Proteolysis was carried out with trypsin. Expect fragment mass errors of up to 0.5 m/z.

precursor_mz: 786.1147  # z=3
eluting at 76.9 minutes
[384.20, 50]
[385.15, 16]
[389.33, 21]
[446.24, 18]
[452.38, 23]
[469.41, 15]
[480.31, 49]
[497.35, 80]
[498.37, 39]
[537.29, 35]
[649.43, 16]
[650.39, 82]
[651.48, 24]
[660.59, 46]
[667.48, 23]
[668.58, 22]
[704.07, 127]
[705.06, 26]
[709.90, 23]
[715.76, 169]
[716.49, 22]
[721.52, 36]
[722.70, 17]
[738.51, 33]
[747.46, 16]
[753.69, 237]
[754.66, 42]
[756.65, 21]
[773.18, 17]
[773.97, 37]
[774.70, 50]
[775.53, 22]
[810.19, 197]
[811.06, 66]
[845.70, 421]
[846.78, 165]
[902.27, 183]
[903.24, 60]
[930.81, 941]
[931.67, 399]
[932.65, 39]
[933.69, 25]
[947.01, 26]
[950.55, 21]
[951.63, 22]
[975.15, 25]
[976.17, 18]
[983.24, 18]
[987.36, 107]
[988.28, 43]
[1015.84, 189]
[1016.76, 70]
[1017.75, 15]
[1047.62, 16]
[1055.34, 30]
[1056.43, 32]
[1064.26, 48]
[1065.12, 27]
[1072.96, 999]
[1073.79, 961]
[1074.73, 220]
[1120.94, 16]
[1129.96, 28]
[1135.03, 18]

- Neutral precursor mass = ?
  Multiplying (m/z − 1.00728) by 3 gives a neutral mass of 2355.322 Da.

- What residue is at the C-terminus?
  Arginine, R.

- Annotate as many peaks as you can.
  384.20: b4, 385.15: b4 isotope, 480.31: b5-NH3, 497.35: b5, 537.29: b6-NH3, 650.39: b7-NH3, 651.48: b7-NH3 isotope, 660.59: y12^2, 667.48: b7, 704.07: y13^2, 715.76: y21^3, 721.52: b8-NH3, 722.70: b8-NH3 isotope, 738.51: b8, 753.69: y14^2, 810.19: y15^2, 845.70: y16^2, 902.27: y17^2, 930.81: y18^2, 950.55: b10, 987.36: y19^2, 1015.84: y20^2, 1072.96: y21^2

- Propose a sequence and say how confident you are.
  #1 VLNGLGIAIVSTSEGLLTDKEAR (0.90)

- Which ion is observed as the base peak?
  The peak at m/z 1072.96 is assigned to y21^2, which represents the last 21 residues (NGLGIAIVSTSEGLLTDKEAR), charge 2+.